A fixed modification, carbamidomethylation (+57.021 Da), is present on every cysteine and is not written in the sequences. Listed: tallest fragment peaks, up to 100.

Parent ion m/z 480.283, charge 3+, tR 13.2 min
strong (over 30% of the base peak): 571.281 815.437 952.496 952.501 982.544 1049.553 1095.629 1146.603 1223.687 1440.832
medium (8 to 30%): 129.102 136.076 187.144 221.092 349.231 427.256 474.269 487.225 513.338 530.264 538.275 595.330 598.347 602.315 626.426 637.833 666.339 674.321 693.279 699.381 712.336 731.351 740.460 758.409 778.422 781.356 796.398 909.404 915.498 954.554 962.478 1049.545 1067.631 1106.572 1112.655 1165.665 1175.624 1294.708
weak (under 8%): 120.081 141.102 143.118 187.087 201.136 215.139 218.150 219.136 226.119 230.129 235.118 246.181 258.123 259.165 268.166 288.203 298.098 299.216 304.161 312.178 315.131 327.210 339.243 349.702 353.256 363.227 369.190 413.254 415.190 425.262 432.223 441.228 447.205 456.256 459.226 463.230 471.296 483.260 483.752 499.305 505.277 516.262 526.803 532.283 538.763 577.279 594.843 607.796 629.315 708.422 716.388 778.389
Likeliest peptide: RAVEDKNLGPLVK
ID confidence: very likely
Elemental formula: C63H111N19O19
Intensity explained: 13%
Bond coverage: 7 of 12
Residues whose order the peaks leave open: R1-V3, G9-L11, V12-K13
Assignments:
129.102 y1-H2O
246.181 y2
299.216 a3
327.210 b3
456.256 b4
483.260 b9-H2O²⁺
483.752 b9-NH3²⁺
513.338 y5
532.283 b10-NH3²⁺
571.281 b5
626.426 y6
699.381 b6
740.460 y7
796.398 b7-NH3
Likely also present: RRVEALQELQAK [z=3] - y2 218.150, y6 716.388, b8 982.544, b9 1095.629, b10 1223.687

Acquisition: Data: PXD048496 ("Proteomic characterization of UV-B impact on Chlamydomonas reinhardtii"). Source organism: Chlamydomonas reinhardtii. Sample conditions: material: cells, membrane-enriched pellet; treatment: UV-B; time: 16 h; medium: High Salt Medium. The peptides come from proteins digested with trypsin. Tandem mass spectra were obtained on Q Exactive HF.